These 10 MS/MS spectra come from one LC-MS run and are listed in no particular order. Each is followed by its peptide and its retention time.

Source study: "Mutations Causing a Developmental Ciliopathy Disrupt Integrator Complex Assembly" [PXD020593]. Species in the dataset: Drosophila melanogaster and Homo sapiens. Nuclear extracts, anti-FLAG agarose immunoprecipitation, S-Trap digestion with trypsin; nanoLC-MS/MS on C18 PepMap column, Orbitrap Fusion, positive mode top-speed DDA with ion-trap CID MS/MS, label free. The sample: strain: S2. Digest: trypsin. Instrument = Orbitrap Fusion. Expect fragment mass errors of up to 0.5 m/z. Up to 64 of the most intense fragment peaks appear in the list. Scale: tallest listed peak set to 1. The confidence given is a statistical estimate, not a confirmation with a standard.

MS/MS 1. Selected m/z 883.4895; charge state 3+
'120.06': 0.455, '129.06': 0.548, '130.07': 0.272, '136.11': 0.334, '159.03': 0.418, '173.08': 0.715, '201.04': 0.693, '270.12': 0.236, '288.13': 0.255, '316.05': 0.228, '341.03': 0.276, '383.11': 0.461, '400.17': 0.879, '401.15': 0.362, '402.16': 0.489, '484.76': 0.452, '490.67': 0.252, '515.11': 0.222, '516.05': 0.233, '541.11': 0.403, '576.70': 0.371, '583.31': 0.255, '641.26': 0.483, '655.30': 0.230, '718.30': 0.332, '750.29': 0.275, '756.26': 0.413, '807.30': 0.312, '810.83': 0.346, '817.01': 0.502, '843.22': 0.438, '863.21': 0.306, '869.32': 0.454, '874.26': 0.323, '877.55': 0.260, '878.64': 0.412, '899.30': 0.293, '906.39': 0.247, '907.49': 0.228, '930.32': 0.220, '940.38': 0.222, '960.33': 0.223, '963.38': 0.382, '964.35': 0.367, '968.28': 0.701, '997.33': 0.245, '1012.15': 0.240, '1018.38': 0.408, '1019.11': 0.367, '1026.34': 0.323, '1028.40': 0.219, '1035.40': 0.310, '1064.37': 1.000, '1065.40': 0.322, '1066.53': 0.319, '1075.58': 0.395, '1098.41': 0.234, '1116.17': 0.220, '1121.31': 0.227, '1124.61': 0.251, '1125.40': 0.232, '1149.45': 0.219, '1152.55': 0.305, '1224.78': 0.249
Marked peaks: 173.08 is a2, 201.04 is b2, 288.13 is b3, 383.11 is b4-H2O or y4-NH3, 400.17 is y4, 641.26 is y6, 655.30 is b12^2, 756.26 is y7, 807.30 is y14^2, 843.22 is y15^2, 869.32 is y8, 877.55 is prec-H2O^3, 899.30 is y16^2, 968.28 is y17^2, 997.33 is y9, 1018.38 is y18^2, 1035.40 is b10, 1098.41 is y10, 1116.17 is b20-H2O^2 or y20-NH3^2, 1124.61 is y20^2, 1149.45 is b11, 1224.78 is y22^2
Proposed peptides:
  TVSLVLTHLANC[Carbamidomethyl]IQTQLDLKPGAR - very high, 99%
RT (min): 30.3

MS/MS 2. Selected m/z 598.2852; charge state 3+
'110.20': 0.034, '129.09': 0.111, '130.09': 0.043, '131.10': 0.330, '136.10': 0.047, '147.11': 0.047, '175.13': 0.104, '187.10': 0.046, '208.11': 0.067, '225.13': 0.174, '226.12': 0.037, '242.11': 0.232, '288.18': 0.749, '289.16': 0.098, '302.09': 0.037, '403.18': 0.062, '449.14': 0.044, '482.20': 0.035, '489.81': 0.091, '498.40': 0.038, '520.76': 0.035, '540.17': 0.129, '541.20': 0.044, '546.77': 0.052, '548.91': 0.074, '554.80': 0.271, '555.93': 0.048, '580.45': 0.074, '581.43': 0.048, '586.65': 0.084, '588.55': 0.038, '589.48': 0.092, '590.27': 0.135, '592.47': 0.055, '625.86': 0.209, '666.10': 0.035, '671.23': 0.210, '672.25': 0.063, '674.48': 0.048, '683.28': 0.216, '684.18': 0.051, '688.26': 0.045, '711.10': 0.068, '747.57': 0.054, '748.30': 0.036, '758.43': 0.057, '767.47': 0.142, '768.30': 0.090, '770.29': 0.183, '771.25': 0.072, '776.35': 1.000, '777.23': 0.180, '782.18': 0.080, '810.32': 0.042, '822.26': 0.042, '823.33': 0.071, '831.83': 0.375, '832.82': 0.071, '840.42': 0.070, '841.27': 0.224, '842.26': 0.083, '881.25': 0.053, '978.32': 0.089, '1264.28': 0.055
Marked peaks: 175.13 is y1, 225.13 is b2-NH3, 242.11 is b2, 288.18 is y2, 403.18 is y3, 489.81 is y8^2, 540.17 is y4, 541.20 is y4 13C, 546.77 is y9^2, 590.27 is y10^2, 625.86 is y11^2, 671.23 is y5, 672.25 is y5 13C, 683.28 is y12^2 or b7-H2O, 767.47 is y14-H2O^2, 770.29 is y6, 771.25 is y6 13C, 776.35 is y14^2, 823.33 is y7-H2O, 831.83 is y15-NH3^2 or y15-H2O^2, 840.42 is y15^2, 841.27 is y7, 842.26 is y7 13C, 978.32 is y8
Proposed peptides:
  LQGEDASNHAVMHDLR - very high, 99%
RT (min): 12.5

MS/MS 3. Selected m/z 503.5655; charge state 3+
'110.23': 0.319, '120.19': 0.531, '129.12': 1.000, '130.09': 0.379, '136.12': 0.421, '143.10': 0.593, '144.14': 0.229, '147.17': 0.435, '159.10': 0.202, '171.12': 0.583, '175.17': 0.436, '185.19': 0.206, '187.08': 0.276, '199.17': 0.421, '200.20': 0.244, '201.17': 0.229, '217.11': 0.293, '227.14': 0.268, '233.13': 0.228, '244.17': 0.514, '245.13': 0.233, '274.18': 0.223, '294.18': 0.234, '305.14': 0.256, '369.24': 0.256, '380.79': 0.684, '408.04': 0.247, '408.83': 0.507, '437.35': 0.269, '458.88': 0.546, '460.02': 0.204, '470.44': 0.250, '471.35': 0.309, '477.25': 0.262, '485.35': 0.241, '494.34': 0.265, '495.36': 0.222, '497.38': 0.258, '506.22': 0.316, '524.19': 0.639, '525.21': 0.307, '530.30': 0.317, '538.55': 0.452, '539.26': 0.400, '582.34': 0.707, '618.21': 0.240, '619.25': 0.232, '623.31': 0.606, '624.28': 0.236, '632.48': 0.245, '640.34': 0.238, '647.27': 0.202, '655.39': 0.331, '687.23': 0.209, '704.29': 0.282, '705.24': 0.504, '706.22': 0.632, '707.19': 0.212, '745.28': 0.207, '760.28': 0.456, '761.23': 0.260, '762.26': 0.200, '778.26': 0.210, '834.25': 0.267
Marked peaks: 110.23 is imm H, 136.12 is imm Y, 175.17 is y1, 217.11 is a2 or b4^2, 380.79 is y6^2, 437.35 is y3, 458.88 is y8^2, 524.19 is y4, 538.55 is y9^2, 582.34 is y10^2, 623.31 is y5, 624.28 is y5 13C, 760.28 is y6, 761.23 is y6 13C
Proposed peptides:
  EDTSC[Carbamidomethyl]GVHVSVYR - very high, 99%
RT (min): 14.2

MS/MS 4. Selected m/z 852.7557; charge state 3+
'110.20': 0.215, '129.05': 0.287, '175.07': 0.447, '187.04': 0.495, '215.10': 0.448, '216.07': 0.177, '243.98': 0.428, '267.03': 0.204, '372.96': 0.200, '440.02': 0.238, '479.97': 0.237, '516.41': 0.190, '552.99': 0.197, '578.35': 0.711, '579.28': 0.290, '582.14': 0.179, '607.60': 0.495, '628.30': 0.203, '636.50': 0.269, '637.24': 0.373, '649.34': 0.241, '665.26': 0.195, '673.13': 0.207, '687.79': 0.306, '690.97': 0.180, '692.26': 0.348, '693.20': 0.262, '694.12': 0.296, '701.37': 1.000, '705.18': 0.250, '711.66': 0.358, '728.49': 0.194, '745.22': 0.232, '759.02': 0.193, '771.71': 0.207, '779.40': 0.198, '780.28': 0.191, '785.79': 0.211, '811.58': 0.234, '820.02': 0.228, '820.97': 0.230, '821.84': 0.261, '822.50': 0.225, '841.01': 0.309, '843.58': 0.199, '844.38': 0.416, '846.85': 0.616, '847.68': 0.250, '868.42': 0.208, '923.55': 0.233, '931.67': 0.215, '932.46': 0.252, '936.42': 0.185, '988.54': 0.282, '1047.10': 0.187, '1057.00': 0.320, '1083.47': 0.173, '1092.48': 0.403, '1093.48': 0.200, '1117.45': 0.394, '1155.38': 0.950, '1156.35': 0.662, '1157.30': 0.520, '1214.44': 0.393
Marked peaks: 110.20 is imm H, 175.07 is y1, 243.98 is b2, 372.96 is b3, 578.35 is y9^2, 637.24 is b11^2, 673.13 is y5, 692.26 is b12-H2O^2, 694.12 is b6, 701.37 is b12^2, 705.18 is y17^3, 711.66 is y11^2, 771.71 is y19^3, 811.58 is y13^2, 846.85 is prec-H2O^3, 868.42 is y14^2, 932.46 is y15^2, 988.54 is y16^2, 1057.00 is y17^2, 1083.47 is y18-H2O^2, 1092.48 is y18^2, 1155.38 is y9, 1156.35 is y9 13C
Proposed peptides:
  NEEAHIQLTVHEPEQQQQLER - very high, 99%
RT (min): 16.5

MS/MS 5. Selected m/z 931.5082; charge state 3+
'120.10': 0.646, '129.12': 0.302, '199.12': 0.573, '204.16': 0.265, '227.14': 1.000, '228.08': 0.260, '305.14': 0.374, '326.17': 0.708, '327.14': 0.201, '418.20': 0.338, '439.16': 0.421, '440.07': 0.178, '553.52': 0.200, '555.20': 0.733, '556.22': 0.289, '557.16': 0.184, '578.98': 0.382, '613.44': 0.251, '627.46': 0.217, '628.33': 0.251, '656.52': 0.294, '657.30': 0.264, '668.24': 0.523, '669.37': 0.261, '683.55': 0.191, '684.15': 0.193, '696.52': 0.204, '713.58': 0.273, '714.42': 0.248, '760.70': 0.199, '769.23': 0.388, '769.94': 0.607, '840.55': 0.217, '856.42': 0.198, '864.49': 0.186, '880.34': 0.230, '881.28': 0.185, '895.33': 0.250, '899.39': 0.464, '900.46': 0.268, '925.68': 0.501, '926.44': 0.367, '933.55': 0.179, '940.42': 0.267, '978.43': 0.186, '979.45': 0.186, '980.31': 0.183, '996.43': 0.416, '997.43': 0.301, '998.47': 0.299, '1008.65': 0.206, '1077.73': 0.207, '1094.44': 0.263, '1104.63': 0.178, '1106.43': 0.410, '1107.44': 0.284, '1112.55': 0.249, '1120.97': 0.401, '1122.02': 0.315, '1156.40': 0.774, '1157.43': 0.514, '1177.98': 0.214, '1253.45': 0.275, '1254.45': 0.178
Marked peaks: 120.10 is imm F, 129.12 is y1-H2O, 199.12 is a2, 204.16 is y2, 227.14 is b2, 305.14 is y3, 326.17 is b3, 418.20 is y4, 439.16 is b4, 555.20 is y5, 556.22 is y5 13C, 578.98 is y10^2, 627.46 is b11^2, 628.33 is y11^2, 668.24 is y6, 669.37 is y6 13C, 684.15 is b12^2, 769.23 is b14^2, 895.33 is y8, 899.39 is b16^2, 925.68 is prec-H2O^3, 940.42 is b17-H2O^2, 978.43 is y9-H2O, 979.45 is y9-NH3, 996.43 is y9, 997.43 is y9 13C, 1077.73 is y19^2, 1106.43 is b10, 1107.44 is b10 13C, 1120.97 is y20^2, 1156.40 is y10, 1157.43 is y10 13C, 1177.98 is y21^2, 1253.45 is b11, 1254.45 is b11 13C
Proposed peptides:
  ILVLISHSQDFLNGVC[Carbamidomethyl]TNIIHLTGK - very high, 99%
RT (min): 32.7

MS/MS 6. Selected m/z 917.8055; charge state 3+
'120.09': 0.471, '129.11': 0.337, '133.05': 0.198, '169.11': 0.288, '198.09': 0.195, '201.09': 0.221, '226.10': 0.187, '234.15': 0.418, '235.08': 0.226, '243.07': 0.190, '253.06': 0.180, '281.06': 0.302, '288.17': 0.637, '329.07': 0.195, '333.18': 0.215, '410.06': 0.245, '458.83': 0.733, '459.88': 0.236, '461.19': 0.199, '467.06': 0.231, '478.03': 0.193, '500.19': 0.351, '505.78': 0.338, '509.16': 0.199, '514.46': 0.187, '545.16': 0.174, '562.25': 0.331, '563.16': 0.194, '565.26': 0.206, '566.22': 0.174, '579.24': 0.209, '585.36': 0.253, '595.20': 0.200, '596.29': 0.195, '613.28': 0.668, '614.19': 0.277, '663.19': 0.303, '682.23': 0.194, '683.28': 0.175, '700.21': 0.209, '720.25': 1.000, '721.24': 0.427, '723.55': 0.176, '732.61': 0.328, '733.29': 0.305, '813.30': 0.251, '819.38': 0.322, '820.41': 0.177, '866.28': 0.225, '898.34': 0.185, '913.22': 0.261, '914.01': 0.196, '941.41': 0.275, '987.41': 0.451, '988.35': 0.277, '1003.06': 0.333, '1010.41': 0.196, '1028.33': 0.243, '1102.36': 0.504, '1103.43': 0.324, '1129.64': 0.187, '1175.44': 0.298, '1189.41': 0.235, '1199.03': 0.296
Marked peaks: 120.09 is imm F, 201.09 is b4^2, 226.10 is b2-NH3, 234.15 is y2, 243.07 is b2, 333.18 is y3, 458.83 is y9^2, 461.19 is y4, 500.19 is b5, 545.16 is y5-NH3, 562.25 is y5, 595.20 is b6-H2O or y12^2, 613.28 is b6, 614.19 is b6 13C, 663.19 is y6, 682.23 is b7-H2O, 700.21 is b7, 720.25 is y7, 721.24 is y7 13C, 732.61 is y14^2, 813.30 is b8, 819.38 is y8, 820.41 is y8 13C, 941.41 is b9, 987.41 is y10, 988.35 is y10 13C, 1010.41 is b10-H2O, 1028.33 is b10, 1102.36 is y11, 1103.43 is y11 13C, 1189.41 is y12
Proposed peptides:
  NKGTVISLQSFLC[Carbamidomethyl]NSDAPVGTTQVSK - very high, 99%
RT (min): 27.5

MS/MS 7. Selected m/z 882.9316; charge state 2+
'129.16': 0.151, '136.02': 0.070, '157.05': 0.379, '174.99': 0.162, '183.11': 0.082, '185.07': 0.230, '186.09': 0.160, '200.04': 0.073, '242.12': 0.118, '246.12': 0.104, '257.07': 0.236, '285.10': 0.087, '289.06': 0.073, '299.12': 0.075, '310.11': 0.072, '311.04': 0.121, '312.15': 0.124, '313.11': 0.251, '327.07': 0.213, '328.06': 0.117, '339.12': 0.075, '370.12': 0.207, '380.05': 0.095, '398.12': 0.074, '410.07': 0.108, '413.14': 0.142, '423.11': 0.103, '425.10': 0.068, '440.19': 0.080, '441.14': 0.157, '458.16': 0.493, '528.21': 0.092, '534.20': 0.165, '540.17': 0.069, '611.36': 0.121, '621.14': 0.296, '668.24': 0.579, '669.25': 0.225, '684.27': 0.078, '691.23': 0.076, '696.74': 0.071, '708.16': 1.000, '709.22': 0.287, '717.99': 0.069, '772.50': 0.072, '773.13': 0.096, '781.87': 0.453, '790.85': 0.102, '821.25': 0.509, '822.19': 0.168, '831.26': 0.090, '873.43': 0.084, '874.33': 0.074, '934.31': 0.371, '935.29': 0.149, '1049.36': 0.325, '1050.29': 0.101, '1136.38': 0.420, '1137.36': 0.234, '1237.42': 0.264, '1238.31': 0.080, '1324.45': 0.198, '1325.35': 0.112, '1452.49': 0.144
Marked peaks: 157.05 is a2, 174.99 is y1, 185.07 is b2, 285.10 is a3, 289.06 is y2, 313.11 is b3, 370.12 is b4, 413.14 is a5, 423.11 is b5-H2O, 441.14 is b5, 528.21 is b6, 534.20 is y4, 621.14 is y5, 691.23 is y6-NH3, 708.16 is y6, 709.22 is y6 13C, 781.87 is y15-H2O^2, 790.85 is y15^2, 821.25 is y7, 822.19 is y7 13C, 831.26 is b9, 934.31 is y8, 935.29 is y8 13C, 1049.36 is y9, 1050.29 is y9 13C, 1136.38 is y10, 1137.36 is y10 13C, 1237.42 is y11, 1238.31 is y11 13C, 1324.45 is y12, 1325.35 is y12 13C, 1452.49 is y14
Proposed peptides:
  ALQGASTSDLLSSNMNR - very high, 99%
RT (min): 20.8

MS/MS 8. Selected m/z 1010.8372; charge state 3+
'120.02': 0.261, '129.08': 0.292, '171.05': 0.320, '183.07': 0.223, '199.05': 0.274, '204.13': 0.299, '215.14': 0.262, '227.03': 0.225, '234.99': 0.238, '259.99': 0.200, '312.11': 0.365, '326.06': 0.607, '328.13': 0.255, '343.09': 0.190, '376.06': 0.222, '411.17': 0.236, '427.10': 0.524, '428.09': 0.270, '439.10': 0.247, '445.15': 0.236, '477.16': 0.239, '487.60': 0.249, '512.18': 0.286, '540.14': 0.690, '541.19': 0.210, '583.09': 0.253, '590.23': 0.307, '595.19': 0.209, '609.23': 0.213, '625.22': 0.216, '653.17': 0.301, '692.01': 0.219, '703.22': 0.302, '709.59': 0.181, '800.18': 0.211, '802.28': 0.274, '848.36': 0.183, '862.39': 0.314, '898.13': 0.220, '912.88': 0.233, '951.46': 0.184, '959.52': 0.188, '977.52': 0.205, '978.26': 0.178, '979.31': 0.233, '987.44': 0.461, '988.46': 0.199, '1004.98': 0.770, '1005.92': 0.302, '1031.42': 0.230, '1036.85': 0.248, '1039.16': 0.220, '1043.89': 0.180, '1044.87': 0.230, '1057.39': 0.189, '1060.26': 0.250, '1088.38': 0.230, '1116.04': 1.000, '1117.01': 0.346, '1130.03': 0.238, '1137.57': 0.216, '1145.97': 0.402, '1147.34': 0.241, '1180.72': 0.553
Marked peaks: 171.05 is a2, 199.05 is b2, 204.13 is y2, 312.11 is b3, 376.06 is y4, 427.10 is b4, 477.16 is y5, 512.18 is a5, 540.14 is b5, 541.19 is b5 13C, 590.23 is y6, 692.01 is y14^2, 703.22 is y7, 800.18 is b7, 802.28 is y8, 987.44 is y19^2, 1004.98 is prec-H2O^3, 1036.85 is y20^2, 1057.39 is b10, 1116.04 is y22^2, 1180.72 is y23^2
Proposed peptides:
  TPIDLMEGTVC[Carbamidomethyl]C[Carbamidomethyl]SIASGADHLVILTTAGK - very high, 99%
RT (min): 35.4

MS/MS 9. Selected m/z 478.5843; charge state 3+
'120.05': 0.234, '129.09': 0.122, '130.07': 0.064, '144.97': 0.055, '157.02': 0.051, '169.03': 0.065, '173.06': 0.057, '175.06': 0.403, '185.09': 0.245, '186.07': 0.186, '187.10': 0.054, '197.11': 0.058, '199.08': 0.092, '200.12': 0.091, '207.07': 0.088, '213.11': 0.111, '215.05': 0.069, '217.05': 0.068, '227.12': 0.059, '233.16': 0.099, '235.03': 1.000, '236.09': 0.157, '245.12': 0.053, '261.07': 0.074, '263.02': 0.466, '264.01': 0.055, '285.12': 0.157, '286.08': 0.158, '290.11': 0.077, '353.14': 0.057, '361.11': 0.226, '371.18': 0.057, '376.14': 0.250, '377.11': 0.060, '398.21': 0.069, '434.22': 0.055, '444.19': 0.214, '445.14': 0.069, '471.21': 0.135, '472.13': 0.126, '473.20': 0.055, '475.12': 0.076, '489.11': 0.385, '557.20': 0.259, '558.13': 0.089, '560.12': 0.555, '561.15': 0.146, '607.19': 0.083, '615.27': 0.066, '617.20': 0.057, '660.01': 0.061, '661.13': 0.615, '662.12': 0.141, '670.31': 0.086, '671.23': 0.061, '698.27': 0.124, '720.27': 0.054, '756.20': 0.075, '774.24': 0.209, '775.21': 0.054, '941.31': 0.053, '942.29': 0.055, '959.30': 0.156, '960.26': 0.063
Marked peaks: 120.05 is imm F, 157.02 is y1-H2O, 175.06 is y1, 235.03 is a2, 263.02 is b2, 290.11 is y2, 361.11 is y3, 376.14 is b3, 377.11 is b3 13C, 471.21 is y4-H2O or y9-H2O^2, 475.12 is b4, 489.11 is y4, 560.12 is y5, 561.15 is y5 13C, 661.13 is y6, 662.12 is y6 13C, 774.24 is y7, 775.21 is y7 13C, 959.30 is y9, 960.26 is y9 13C
Proposed peptides:
  DFLVGQLTAQADR - very high, 99%
RT (min): 26.8

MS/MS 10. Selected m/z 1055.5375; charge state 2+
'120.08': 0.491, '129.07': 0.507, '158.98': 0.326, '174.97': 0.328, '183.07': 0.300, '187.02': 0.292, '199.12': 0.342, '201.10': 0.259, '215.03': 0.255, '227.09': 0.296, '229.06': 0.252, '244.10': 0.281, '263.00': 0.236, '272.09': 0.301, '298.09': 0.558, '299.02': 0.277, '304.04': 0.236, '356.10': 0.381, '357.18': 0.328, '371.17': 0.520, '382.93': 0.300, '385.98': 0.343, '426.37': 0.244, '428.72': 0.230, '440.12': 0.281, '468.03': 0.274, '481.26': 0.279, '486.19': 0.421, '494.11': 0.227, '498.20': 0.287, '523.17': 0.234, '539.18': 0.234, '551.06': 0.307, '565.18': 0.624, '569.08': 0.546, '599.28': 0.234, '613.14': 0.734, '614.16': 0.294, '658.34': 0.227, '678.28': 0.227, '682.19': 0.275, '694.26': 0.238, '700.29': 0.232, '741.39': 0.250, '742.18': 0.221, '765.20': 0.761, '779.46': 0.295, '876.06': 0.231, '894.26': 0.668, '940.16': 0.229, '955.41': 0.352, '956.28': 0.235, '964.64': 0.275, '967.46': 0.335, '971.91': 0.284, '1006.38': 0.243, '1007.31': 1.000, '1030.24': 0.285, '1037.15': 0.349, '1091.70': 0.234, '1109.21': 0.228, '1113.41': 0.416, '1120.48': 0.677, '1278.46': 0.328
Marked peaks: 120.08 is imm F, 174.97 is y1, 304.04 is y2, 565.18 is y4, 678.28 is y5, 700.29 is b7-H2O, 765.20 is y6, 894.26 is y7, 1007.31 is y8, 1120.48 is y9, 1278.46 is y11
Proposed peptides:
  ESVSTTLNSAILESLNFER - very high, 99%
RT (min): 33.9